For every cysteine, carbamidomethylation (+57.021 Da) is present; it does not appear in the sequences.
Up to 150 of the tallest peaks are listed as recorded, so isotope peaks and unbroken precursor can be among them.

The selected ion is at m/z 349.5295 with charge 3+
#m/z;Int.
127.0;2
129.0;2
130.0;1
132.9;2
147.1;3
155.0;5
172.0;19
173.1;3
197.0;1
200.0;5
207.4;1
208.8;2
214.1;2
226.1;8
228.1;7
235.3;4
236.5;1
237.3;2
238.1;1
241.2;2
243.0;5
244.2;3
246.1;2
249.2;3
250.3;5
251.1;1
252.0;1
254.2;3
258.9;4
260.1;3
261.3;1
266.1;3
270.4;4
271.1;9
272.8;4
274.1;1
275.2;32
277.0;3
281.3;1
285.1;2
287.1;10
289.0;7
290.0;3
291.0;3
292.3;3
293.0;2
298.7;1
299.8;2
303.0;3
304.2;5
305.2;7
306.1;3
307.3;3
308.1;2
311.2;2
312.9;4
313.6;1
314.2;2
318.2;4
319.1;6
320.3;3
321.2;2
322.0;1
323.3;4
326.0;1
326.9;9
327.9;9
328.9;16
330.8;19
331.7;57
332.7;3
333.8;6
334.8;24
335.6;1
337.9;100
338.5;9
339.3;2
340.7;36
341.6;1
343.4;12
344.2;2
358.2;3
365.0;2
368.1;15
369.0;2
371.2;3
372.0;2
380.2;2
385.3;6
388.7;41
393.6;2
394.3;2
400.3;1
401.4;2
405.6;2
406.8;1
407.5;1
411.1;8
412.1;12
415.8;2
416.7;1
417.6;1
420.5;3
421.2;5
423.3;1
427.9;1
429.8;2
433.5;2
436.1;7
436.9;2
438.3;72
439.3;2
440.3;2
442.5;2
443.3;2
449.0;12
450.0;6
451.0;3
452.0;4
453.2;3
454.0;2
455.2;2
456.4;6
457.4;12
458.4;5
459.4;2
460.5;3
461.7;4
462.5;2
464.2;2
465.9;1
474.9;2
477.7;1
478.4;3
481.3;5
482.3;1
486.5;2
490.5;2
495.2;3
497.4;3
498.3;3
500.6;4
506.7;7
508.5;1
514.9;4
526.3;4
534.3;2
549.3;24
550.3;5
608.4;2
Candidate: GNVNIPAHPK
ID confidence: near certain, 99%
Not ruled out: -
Modified residues: none; Error: -0.2 ppm; Bond coverage: 6 of 9; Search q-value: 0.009; From protein: Iron(3+)-hydroxamate-binding protein YxeB (yxeB, P54941); Order not fixed by the main ion series: P6-P9
Peaks accounted for: y8 2+ (438.3), y6 2+ (331.7), y7 2+ (388.7), y5 2+ (275.2), y5 (549.3), b2 (172.0), y9 3+ (330.8), b4-NH3 (368.1), b3 (271.1), y5 iso1 (550.3), y1 (147.1), b4-NH3 iso1 (369.0)

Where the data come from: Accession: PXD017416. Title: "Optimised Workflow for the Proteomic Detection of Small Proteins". The sample was taken from Bacillus subtilis subsp. subtilis str. 168. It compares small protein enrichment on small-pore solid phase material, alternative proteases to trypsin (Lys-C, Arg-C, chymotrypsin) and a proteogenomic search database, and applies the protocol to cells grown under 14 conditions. Experimental condition: strain: 168 trp+; material: cells; extract: Lys-C digest; method: LTQ Orbitrap Elite, CID. enzyme=trypsin. The method of fragmentation was CID. Fragments were measured at unit resolution, so match them within 0.5 m/z.